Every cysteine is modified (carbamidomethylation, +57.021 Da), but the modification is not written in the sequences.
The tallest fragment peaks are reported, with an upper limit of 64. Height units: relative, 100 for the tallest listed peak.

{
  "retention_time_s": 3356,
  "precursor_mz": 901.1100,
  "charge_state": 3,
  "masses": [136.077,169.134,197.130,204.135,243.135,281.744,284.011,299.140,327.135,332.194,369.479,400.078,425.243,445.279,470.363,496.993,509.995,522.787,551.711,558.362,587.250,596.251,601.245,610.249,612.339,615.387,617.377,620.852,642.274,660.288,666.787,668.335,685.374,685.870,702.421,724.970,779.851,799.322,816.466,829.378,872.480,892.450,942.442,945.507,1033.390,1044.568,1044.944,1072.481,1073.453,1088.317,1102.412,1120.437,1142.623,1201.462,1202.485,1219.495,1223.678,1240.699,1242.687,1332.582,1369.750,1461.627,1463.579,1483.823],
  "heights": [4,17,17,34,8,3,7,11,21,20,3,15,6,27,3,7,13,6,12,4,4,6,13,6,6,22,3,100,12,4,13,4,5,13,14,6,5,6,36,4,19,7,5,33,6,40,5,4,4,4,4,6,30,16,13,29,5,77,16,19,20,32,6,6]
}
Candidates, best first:
1. YYLEDDSM[Oxidation]SVIEPVVENSGILQGK (0.99)
Modified residues: oxidation on M8
Calculated mass: 2700.2840 Da
Intensity explained: 68%
Bond coverage: 16 of 23
Source protein: EF-hand domain-containing protein 1 (EFHC1, Q5JVL4)
Location: 124-147
Precursor neutral mass: 2700.308 Da
Residues the ladder does not order: L3-D6, S7-M8, P13-V14, G23-K24
Peaks accounted for: 204.135 -> y2 +GK; 332.194 -> y3 +Q; 445.279 -> y4 +L; 558.362 -> y5 +I; 615.387 -> y6 +G; 702.421 -> y7 +S; 816.466 -> y8 +N; 945.507 -> y9 +E; 1044.568 -> y10 +V; 522.787 -> y10^2+; 1240.699 -> y12 +PV; 620.852 -> y12^2+; 1369.750 -> y13 +E; 685.374 -> y13^2+; 327.135 -> b2 +YY; 799.322 -> b6; 1033.390 -> b8 +SM[Oxidation]; 1120.437 -> b9 +S; 1219.495 -> b10 +V; 1332.582 -> b11 +I; 1461.627 -> b12 +E; 1223.678 -> y12-17; 612.339 -> y12-17^2+; 1102.412 -> b9-18; 299.140 -> a2; 169.134 -> internal PV-28; 197.130 -> internal PV; 243.135 -> internal LE; 425.243 -> internal EPVV; 136.077 -> Imm-Y

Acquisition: Organism: Homo sapiens. For these spectra the fragmentation method was HCD.